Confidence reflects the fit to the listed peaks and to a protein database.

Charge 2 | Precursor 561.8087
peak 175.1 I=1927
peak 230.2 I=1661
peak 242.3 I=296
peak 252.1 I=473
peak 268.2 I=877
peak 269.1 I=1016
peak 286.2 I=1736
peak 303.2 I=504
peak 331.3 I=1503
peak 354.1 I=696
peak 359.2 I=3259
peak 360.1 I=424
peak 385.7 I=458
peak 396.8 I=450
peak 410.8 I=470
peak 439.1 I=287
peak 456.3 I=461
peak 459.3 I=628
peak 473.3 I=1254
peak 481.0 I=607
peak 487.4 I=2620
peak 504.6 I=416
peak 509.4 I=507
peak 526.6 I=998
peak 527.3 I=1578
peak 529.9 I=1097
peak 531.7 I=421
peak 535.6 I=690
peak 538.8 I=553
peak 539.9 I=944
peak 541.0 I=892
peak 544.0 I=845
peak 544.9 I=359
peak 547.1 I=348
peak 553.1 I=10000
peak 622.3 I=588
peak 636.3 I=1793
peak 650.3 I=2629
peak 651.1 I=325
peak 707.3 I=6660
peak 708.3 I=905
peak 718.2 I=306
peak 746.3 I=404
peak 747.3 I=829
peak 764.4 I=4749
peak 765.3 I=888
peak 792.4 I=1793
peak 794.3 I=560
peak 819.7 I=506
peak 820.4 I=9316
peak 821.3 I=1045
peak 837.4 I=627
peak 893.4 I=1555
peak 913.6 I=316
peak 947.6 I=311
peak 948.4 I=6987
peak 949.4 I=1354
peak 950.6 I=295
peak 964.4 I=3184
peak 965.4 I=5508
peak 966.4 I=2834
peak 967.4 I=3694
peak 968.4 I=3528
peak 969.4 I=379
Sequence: (+229.16)-EQYGIQR
Match confidence: 99%
Chemical formula: C46[13C]4H80N13[15N]O15 | Calculated monoisotopic mass: 1121.6032 Da | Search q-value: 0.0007 | Residues the ladder does not order: none
Ion assignments:
peak 175.1 I=1927 = y1
peak 230.2 I=1661 = ?
peak 242.3 I=296 = ?
peak 252.1 I=473 = ?
peak 268.2 I=877 = ?
peak 269.1 I=1016 = ?
peak 286.2 I=1736 = ?
peak 303.2 I=504 = y2
peak 331.3 I=1503 = a1
peak 354.1 I=696 = ?
peak 359.2 I=3259 = b1
peak 360.1 I=424 = b1+i
peak 385.7 I=458 = ?
peak 396.8 I=450 = ?
peak 410.8 I=470 = ?
peak 439.1 I=287 = ?
peak 456.3 I=461 = y4-17
peak 459.3 I=628 = a2
peak 473.3 I=1254 = y4
peak 481.0 I=607 = ?
peak 487.4 I=2620 = b2
peak 504.6 I=416 = ?
peak 509.4 I=507 = ?
peak 526.6 I=998 = ?
peak 527.3 I=1578 = ?
peak 529.9 I=1097 = ?
peak 531.7 I=421 = ?
peak 535.6 I=690 = ?
peak 538.8 I=553 = ?
peak 539.9 I=944 = ?
peak 541.0 I=892 = ?
peak 544.0 I=845 = ?
peak 544.9 I=359 = ?
peak 547.1 I=348 = ?
peak 553.1 I=10000 = prec-18(2+)
peak 622.3 I=588 = a3
peak 636.3 I=1793 = y5
peak 650.3 I=2629 = b3
peak 651.1 I=325 = ?
peak 707.3 I=6660 = b4
peak 708.3 I=905 = b4+i
peak 718.2 I=306 = ?
peak 746.3 I=404 = y6-18
peak 747.3 I=829 = y6-17
peak 764.4 I=4749 = y6
peak 765.3 I=888 = y6+i
peak 792.4 I=1793 = a5
peak 794.3 I=560 = ?
peak 819.7 I=506 = ?
peak 820.4 I=9316 = b5
peak 821.3 I=1045 = b5+i
peak 837.4 I=627 = ?
peak 893.4 I=1555 = ?
peak 913.6 I=316 = ?
peak 947.6 I=311 = ?
peak 948.4 I=6987 = b6
peak 949.4 I=1354 = b6+i
peak 950.6 I=295 = ?
peak 964.4 I=3184 = ?
peak 965.4 I=5508 = ?
peak 966.4 I=2834 = ?
peak 967.4 I=3694 = ?
peak 968.4 I=3528 = ?
peak 969.4 I=379 = ?

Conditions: The analysed material came from Mus musculus. Proteins were digested with trypsin. Fragmentation was carried out by CID. Low-resolution MS/MS; allow 0.5 m/z on fragment masses.